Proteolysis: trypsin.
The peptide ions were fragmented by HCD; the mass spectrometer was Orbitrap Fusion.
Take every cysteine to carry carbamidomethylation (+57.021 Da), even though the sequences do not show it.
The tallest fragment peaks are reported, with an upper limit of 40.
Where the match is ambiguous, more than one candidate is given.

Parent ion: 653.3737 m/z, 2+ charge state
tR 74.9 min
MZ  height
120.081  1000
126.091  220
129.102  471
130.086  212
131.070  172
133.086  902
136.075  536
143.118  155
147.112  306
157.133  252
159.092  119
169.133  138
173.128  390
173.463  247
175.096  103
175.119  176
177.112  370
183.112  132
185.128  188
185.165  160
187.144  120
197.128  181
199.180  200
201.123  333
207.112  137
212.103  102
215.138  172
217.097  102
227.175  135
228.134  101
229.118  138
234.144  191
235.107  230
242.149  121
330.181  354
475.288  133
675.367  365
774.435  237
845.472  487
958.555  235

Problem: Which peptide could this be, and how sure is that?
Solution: FSILAVAEGAISK - confident, 99%

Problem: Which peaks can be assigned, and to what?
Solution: 120.08 (F immonium); 129.10 (y1-H2O); 130.09 (y1-NH3); 147.11 (y1); 207.11 (a2); 217.10 (b2-H2O); 234.14 (y2); 235.11 (b2); 242.15 (internal AVA); 330.18 (b3-H2O); 475.29 (y5); 675.37 (y7); 774.44 (y8); 845.47 (y9); 958.56 (y10)

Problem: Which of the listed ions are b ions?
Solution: b2.

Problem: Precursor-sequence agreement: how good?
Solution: theoretical_mz=653.3743; error=-0.9 ppm.

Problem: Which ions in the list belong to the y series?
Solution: y1, y2, y5, y7, y8, y9 and y10.